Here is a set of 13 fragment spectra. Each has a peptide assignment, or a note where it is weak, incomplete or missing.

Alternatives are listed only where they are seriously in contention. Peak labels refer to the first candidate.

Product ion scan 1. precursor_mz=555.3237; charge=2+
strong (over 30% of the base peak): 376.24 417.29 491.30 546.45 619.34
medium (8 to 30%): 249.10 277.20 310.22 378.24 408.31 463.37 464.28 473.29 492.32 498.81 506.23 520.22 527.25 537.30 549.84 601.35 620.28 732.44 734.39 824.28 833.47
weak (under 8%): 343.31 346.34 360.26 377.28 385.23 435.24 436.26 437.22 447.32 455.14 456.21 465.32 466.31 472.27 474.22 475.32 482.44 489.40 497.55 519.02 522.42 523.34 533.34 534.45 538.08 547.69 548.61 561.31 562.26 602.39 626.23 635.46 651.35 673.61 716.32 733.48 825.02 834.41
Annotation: 249.10 = a2, 277.20 = b2, 360.26 = b3-H2O, 376.24 = y1, 377.28 = y1 isotope, 378.24 = b3, 417.29 = y5 2+, 473.29 = b4-H2O or y2-H2O, 491.30 = y2 or b4, 498.81 = y6 2+, 546.45 = precursor-H2O 2+, 601.35 = b5-H2O or y3-H2O, 619.34 = y3 or b5, 716.32 = b6-H2O, 732.44 = y4, 733.48 = y4 isotope, 734.39 = b6, 833.47 = y5, 834.41 = y5 isotope
Rank 1: LYTLQDK(+229.16)
ID confidence: 0.99
Cleavages seen: 4 of 6

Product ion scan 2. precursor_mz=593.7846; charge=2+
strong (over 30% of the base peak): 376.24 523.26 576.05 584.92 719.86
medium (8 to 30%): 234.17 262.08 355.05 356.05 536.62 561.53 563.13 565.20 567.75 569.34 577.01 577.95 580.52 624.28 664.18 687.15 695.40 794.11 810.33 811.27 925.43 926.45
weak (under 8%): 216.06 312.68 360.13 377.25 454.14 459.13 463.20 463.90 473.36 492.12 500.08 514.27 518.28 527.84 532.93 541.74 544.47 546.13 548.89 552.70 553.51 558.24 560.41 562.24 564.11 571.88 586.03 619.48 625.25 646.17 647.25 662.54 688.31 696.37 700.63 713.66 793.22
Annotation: 234.17 = a2, 262.08 = b2, 360.13 = b3-NH3, 376.24 = y1, 463.20 = y6 2+, 492.12 = b4, 523.26 = y2, 546.13 = b5-NH3, 563.13 = b5, 564.11 = b5 isotope, 584.92 = precursor-H2O 2+, 624.28 = y3, 625.25 = y3 isotope, 646.17 = b6-H2O, 647.25 = b6-NH3, 664.18 = b6, 695.40 = y4, 696.37 = y4 isotope, 793.22 = b7-H2O, 810.33 = y5, 811.27 = b7, 925.43 = y6, 926.45 = y6 isotope
Rank 1: NFDDATM(+15.99)K(+229.16)
ID confidence: 0.99
Cleavages seen: 6 of 7

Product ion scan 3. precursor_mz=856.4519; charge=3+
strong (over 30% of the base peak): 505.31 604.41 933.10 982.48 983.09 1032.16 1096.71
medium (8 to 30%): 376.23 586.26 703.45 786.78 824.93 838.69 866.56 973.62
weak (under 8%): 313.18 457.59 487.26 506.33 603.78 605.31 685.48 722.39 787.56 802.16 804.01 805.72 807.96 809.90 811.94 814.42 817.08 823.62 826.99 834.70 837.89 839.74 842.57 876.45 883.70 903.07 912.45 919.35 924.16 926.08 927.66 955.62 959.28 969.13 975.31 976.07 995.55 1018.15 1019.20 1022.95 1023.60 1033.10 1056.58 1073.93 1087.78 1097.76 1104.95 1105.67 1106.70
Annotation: 376.23 = y1, 487.26 = y2-H2O, 505.31 = y2, 506.33 = y2 isotope, 586.26 = b3, 604.41 = y3, 605.31 = y3 isotope, 685.48 = y4-H2O, 703.45 = y4, 722.39 = b10 2+, 786.78 = b11 2+, 814.42 = b5, 866.56 = y5, 927.66 = b6, 933.10 = b13 2+, 973.62 = b14-H2O 2+, 982.48 = b14 2+, 995.55 = y6, 1032.16 = b15 2+, 1056.58 = b7, 1096.71 = b16 2+, 1105.67 = y16 2+
Rank 1: K(+229.16)VEEVLEEEEEEYVVEK(+229.16)
ID confidence: 0.95
Cleavages seen: 12 of 16

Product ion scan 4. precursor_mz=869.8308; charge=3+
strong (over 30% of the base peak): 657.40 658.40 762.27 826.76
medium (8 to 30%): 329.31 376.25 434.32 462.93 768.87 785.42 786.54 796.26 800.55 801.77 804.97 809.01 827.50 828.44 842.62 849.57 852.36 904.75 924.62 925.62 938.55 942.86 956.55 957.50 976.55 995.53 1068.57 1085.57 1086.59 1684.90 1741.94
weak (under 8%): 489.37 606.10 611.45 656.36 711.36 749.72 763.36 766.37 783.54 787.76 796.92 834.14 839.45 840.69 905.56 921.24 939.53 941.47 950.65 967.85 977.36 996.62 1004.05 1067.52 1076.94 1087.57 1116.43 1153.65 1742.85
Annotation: 329.31 = y4 2+, 376.25 = y1, 434.32 = y6 2+, 462.93 = y7 2+, 489.37 = y2, 657.40 = y4, 658.40 = y4 isotope, 762.27 = y13 2+, 783.54 = b7-NH3, 800.55 = b7, 826.76 = y14 2+, 839.45 = b8-H2O, 842.62 = b16 2+, 849.57 = y6-H2O, 904.75 = y16 2+, 924.62 = y7, 925.62 = y7 isotope, 938.55 = b9-H2O, 956.55 = b9, 957.50 = b9 isotope, 1067.52 = b10-H2O, 1068.57 = b10-NH3, 1085.57 = b10, 1086.59 = b10 isotope
Rank 1: IVSWSQVGVEPSIMGIGPIPAIK(+229.16)
ID confidence: 0.90
Cleavages seen: 8 of 22

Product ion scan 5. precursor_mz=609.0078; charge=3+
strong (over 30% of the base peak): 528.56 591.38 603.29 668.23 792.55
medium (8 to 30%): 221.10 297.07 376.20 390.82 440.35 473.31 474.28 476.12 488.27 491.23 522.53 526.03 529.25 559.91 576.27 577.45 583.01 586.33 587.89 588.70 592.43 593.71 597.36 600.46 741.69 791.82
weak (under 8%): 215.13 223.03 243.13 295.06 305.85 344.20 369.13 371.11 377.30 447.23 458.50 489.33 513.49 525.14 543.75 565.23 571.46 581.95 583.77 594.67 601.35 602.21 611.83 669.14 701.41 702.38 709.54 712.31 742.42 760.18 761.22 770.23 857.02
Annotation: 215.13 = a2, 243.13 = b2, 344.20 = b3, 376.20 = y1, 377.30 = y1 isotope, 390.82 = y5 2+, 473.31 = y2, 474.28 = y2 isotope, 476.12 = y7 2+, 491.23 = b4, 528.56 = y13 3+, 576.27 = a5, 583.01 = y9 2+, 586.33 = b5-H2O, 603.29 = precursor-H2O 3+, 668.23 = y11 2+, 709.54 = y4, 741.69 = y12 2+, 791.82 = y13 2+
Rank 1: IETM(+15.99)LGDVAVAVHPK(+229.16)
ID confidence: 0.99
Cleavages seen: 9 of 14

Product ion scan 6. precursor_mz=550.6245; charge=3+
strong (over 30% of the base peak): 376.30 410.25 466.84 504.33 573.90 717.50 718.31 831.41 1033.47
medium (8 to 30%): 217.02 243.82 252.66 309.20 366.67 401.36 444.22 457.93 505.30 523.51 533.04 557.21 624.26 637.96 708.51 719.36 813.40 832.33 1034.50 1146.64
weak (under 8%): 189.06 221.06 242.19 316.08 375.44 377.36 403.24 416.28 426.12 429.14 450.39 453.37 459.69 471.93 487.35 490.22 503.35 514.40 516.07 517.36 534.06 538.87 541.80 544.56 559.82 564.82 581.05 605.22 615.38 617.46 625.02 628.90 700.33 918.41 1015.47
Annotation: 189.06 = a2, 217.02 = b2, 252.66 = y2 2+, 309.20 = y3 2+, 366.67 = y4 2+, 376.30 = y1, 377.36 = y1 isotope, 403.24 = b3, 410.25 = y5 2+, 416.28 = b7 2+, 457.93 = y6-H2O 2+, 459.69 = b8 2+, 466.84 = y6 2+, 487.35 = y2-NH3, 490.22 = b4, 504.33 = y2, 505.30 = y2 isotope, 514.40 = y7-H2O 2+, 517.36 = b9 2+, 523.51 = y7 2+, 564.82 = b10-H2O 2+, 573.90 = b10 2+, 581.05 = y8 2+, 605.22 = b5, 615.38 = y9-H2O 2+, 617.46 = y3, 624.26 = y9 2+, 628.90 = b11-H2O 2+, 637.96 = b11 2+, 700.33 = b6-H2O, 708.51 = y10-H2O 2+, 717.50 = y10 2+, 813.40 = b7-H2O, 831.41 = b7, 832.33 = b7 isotope, 918.41 = b8, 1015.47 = b9-H2O, 1033.47 = b9, 1034.50 = b9 isotope, 1146.64 = b10
Rank 1: SEWSDLLSDLQK(+229.16)
ID confidence: 0.99
Cleavages seen: 10 of 11

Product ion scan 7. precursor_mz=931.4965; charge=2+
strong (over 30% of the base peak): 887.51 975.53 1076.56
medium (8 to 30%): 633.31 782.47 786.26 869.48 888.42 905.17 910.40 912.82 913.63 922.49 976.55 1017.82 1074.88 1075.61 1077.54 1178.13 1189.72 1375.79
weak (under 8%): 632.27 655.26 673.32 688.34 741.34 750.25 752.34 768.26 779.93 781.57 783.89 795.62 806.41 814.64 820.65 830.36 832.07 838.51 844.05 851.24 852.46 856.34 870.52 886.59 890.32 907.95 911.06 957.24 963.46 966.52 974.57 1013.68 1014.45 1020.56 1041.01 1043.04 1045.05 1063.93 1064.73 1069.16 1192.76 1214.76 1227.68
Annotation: 655.26 = b6-H2O, 673.32 = b6, 869.48 = b8-H2O, 887.51 = b8, 888.42 = b8 isotope, 922.49 = precursor-H2O 2+, 966.52 = b9-H2O, 975.53 = y7, 976.55 = y7 isotope, 1076.56 = y8, 1077.54 = y8 isotope, 1189.72 = y9, 1375.79 = y10
Rank 1: SSALQWLTPEQTSGK(+229.16)
ID confidence: 0.99
Cleavages seen: 4 of 14

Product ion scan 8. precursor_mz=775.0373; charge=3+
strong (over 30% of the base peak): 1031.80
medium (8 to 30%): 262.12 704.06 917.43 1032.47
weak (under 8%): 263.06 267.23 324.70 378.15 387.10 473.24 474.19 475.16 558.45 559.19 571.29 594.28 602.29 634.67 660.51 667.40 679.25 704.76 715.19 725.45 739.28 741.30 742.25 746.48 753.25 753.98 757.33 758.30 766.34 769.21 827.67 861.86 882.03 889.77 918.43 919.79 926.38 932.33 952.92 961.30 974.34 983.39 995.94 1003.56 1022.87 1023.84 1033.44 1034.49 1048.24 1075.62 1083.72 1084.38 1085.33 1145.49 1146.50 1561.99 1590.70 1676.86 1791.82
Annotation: 262.12 = y2, 267.23 = y4 2+, 324.70 = y5 2+, 473.24 = b2, 474.19 = b2 isotope, 704.06 = y12 2+, 861.86 = y15 2+, 917.43 = b6, 918.43 = b6 isotope, 926.38 = y16 2+, 983.39 = y17 2+, 1031.80 = b16 2+
Rank 1: K(+229.16)DELSDWSLAGEDDRDSR
ID confidence: 0.80
Could also be: (+229.16)-KDELSDWSLAGEDDRDSR, probability 0.15
The peaks do not settle the modification site.

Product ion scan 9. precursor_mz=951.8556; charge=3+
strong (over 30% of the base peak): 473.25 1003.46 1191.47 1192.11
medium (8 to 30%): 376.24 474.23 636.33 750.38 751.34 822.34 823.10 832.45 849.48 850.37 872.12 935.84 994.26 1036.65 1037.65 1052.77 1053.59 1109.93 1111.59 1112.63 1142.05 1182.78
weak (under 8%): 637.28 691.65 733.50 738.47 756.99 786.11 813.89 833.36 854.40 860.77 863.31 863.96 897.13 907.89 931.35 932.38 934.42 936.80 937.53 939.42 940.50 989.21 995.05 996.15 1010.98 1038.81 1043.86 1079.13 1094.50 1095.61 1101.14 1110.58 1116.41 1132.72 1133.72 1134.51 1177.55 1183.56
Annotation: 376.24 = y1, 473.25 = y2, 474.23 = y2 isotope, 636.33 = y3, 637.28 = y3 isotope, 750.38 = y4, 751.34 = y4 isotope, 822.34 = b16 2+, 849.48 = y5, 850.37 = y5 isotope, 872.12 = b17 2+, 1003.46 = b19 2+, 1010.98 = y16 2+, 1037.65 = y17-H2O 2+, 1052.77 = b20 2+, 1109.93 = b21 2+, 1111.59 = y7, 1112.63 = y7 isotope, 1191.47 = b22 2+
Rank 1: LVEGILHAPDAGWGNLVYVVNYPK(+229.16)
ID confidence: 0.90
Cleavages seen: 8 of 23

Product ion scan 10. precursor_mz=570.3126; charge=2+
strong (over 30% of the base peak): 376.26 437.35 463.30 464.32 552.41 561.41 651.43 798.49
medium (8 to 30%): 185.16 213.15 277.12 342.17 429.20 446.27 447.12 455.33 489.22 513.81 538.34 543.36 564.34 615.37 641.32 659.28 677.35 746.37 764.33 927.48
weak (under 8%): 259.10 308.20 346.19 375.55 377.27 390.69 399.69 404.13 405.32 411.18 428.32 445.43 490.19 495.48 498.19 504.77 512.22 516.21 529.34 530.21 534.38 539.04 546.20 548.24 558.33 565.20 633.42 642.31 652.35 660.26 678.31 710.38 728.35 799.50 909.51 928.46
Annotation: 185.16 = a2, 213.15 = b2, 342.17 = b3, 376.26 = y1, 377.27 = y1 isotope, 399.69 = y5 2+, 446.27 = y2-NH3, 447.12 = y2-NH3 isotope, 455.33 = y6-H2O 2+, 463.30 = y2, 489.22 = b4, 490.19 = b4 isotope, 513.81 = y7 2+, 548.24 = a5, 558.33 = b5-H2O, 561.41 = precursor-H2O 2+, 564.34 = y3, 565.20 = y3 isotope, 633.42 = y4-H2O, 651.43 = y4, 652.35 = y4 isotope, 659.28 = b6-H2O, 660.26 = b6-H2O isotope, 677.35 = b6, 678.31 = b6 isotope, 746.37 = b7-H2O, 764.33 = b7, 798.49 = y5, 799.50 = y5 isotope, 909.51 = y6-H2O, 927.48 = y6, 928.46 = y6 isotope
Rank 1: IVEM(+15.99)STSK(+229.16)
ID confidence: 0.99
Cleavages seen: 7 of 7

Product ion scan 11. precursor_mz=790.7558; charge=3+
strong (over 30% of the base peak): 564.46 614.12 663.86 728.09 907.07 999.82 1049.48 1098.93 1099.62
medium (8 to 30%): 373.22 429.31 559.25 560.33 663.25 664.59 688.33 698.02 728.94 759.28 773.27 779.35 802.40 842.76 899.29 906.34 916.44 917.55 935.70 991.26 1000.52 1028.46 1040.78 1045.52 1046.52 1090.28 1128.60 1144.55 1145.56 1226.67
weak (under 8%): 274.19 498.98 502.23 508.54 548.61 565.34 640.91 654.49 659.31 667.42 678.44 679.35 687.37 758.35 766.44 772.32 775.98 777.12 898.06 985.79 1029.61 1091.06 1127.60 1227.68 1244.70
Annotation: 274.19 = y2, 373.22 = y3, 502.23 = y4, 559.25 = y5, 564.46 = b8 2+, 614.12 = b9 2+, 654.49 = b10-H2O 2+, 663.86 = b10 2+, 687.37 = y6, 728.09 = b11 2+, 775.98 = b12-H2O 2+, 802.40 = y7, 842.76 = b13 2+, 906.34 = b14 2+ or y16 2+, 916.44 = y8, 999.82 = b16 2+, 1028.46 = y9-NH3, 1029.61 = y9-NH3 isotope, 1045.52 = y9, 1046.52 = y9 isotope, 1049.48 = b17 2+, 1098.93 = b18 2+, 1099.62 = a8, 1127.60 = b8, 1144.55 = y10, 1145.56 = y10 isotope, 1226.67 = b9, 1227.68 = b9 isotope
Rank 1: MAK(+229.16)PEEVLVVENDQGEVVR
ID confidence: 0.99
Cleavages seen: 11 of 18

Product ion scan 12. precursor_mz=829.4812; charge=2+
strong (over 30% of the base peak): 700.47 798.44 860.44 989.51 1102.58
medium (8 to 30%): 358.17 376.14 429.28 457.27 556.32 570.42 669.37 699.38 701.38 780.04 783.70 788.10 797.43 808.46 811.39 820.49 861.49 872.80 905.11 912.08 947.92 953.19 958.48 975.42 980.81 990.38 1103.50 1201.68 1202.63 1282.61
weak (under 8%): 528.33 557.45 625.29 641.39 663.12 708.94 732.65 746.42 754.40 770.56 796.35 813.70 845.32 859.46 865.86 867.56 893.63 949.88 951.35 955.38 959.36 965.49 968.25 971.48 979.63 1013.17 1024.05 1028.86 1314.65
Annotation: 358.17 = y1-H2O, 376.14 = y1, 429.28 = a4, 457.27 = b4, 528.33 = a5, 556.32 = b5, 557.45 = b5 isotope, 641.39 = a6, 669.37 = b6, 700.47 = y4, 701.38 = y4 isotope, 780.04 = y11 2+, 798.44 = b7, 820.49 = precursor-H2O 2+, 860.44 = y5, 861.49 = y5 isotope, 958.48 = b8, 959.36 = b8 isotope, 971.48 = y6-H2O, 989.51 = y6, 990.38 = y6 isotope, 1102.58 = y7, 1103.50 = y7 isotope, 1201.68 = y8, 1202.63 = y8 isotope, 1282.61 = b11, 1314.65 = y9
Rank 1: VPFLVLEC(+57.02)PNLK(+229.16)
ID confidence: 0.99
Cleavages seen: 8 of 11

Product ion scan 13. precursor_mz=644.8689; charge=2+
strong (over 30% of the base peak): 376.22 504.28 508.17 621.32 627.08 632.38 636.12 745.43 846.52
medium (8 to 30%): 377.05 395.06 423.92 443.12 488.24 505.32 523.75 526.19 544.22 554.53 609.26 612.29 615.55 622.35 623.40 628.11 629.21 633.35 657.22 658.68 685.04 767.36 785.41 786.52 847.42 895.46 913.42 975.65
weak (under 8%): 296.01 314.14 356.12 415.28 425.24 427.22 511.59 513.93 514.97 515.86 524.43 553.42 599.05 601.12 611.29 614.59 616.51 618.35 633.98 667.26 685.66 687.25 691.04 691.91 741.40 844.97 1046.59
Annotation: 314.14 = b3, 376.22 = y1, 377.05 = y1 isotope, 423.92 = y5 2+, 425.24 = b4-H2O, 443.12 = b4, 488.24 = y6 2+, 504.28 = y2, 505.32 = y2 isotope, 523.75 = y7 2+, 526.19 = b5-H2O, 544.22 = b5, 632.38 = y3, 633.35 = y3 isotope, 636.12 = precursor-H2O 2+, 657.22 = b6, 745.43 = y4, 767.36 = b7-H2O, 785.41 = b7, 786.52 = b7 isotope, 846.52 = y5, 847.42 = y5 isotope, 895.46 = b8-H2O, 913.42 = b8, 975.65 = y6, 1046.59 = y7
Rank 1: ELAETLQQK(+229.16)
ID confidence: 0.99
Cleavages seen: 7 of 8

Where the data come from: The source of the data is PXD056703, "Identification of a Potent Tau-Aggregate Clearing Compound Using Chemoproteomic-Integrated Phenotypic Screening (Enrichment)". Sample origin: Homo sapiens. The sample: strain: SH-SY5Y; material: cell lysate; extract: streptavidin enrichment of probe-labelled proteins. For digestion, trypsin was used. Instrument: Orbitrap Fusion Lumos, CID. The fragment scans are low resolution (about ±0.5 m/z).